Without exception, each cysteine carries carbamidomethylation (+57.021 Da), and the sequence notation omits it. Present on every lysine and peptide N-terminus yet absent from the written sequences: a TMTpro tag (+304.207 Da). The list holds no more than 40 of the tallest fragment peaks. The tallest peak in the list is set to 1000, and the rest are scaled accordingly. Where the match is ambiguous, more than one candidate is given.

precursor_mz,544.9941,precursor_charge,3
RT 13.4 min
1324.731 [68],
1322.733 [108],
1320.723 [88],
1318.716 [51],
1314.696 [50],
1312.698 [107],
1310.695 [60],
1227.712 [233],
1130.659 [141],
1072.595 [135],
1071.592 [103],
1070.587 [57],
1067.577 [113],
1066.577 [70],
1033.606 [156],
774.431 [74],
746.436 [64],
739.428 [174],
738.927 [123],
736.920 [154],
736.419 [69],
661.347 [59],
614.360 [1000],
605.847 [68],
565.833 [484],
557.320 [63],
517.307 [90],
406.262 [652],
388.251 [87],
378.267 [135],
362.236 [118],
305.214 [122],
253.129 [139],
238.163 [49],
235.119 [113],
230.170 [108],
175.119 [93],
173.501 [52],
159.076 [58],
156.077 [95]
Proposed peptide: TPPPSQGKGR
Est. probability: 90%
Formula: C59[13C]14H123N17[15N]4O20; Calculated mass: 1631.9604 Da; Error: +0.0 ppm; Intensity explained: 56%; Bonds covered: 4 of 9; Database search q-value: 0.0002; Taxon: Rattus norvegicus; Precursor neutral mass: 1631.960 Da; Order taken from the database: P4-G9
What each peak is: y1 at 175.119, y7 at 1033.606, y7^2 at 517.307, y8 at 1130.659, y8^2 at 565.833, y9 at 1227.712, y9^2 at 614.360, b1 at 406.262, y8-NH3^2 at 557.320, y9-NH3^2 at 605.847, a1 at 378.267, intact tag at 305.214

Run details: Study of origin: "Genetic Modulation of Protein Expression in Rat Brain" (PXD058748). Organism: Rattus norvegicus. The sample: material: whole brain. Proteolysis was carried out with trypsin. These are HCD spectra acquired on Orbitrap Fusion.